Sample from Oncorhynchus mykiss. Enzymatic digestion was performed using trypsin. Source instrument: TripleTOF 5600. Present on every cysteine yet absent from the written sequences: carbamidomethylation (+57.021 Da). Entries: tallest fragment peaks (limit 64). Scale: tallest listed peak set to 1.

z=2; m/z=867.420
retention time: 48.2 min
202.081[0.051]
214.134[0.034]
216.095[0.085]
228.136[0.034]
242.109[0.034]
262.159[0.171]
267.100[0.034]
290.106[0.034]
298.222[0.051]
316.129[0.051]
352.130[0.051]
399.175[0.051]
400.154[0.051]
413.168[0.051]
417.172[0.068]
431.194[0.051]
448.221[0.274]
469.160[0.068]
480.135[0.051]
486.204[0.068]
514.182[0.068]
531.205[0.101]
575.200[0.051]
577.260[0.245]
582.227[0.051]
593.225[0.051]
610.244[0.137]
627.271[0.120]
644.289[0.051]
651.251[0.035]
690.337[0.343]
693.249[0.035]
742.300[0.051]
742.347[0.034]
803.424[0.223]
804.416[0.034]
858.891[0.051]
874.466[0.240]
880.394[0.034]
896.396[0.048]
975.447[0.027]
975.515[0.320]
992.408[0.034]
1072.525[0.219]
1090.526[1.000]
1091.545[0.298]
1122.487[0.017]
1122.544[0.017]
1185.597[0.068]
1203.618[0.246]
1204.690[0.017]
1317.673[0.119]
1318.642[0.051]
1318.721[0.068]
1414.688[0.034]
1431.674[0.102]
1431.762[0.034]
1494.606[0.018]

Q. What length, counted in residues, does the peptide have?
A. Number of residues: 16.

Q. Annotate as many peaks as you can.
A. y4 448.22; y5 +E 577.26; y6 +I 690.34; y7 +L 803.42; y8 +A 874.47; y9 +T 975.52; y10 +D 1090.53; y11 +I 1203.62; y12 +N 1317.67; b2 +TN 216.10; b4 +SN 417.17; b5 +N 531.21; b6 +I 644.29; y4-17 431.19; y10-18 1072.53; y11-18 1185.60; y13-17 1414.69; b4-17 400.15; b5-17 514.18; b6-17 627.27; b7-17 742.30; p-17^2+ 858.89; NS internal 202.08

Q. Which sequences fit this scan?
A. TNSNNIDTALIEGESR, very strong, 99%

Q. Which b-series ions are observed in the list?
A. b2, b4, b5 and b6.

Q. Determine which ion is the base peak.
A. m/z 1090.526 = y10; the last 10 residues (DTALIEGESR), charge 1+.

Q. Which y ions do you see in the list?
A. y4, y5, y6, y7, y8, y9, y10, y11 and y12.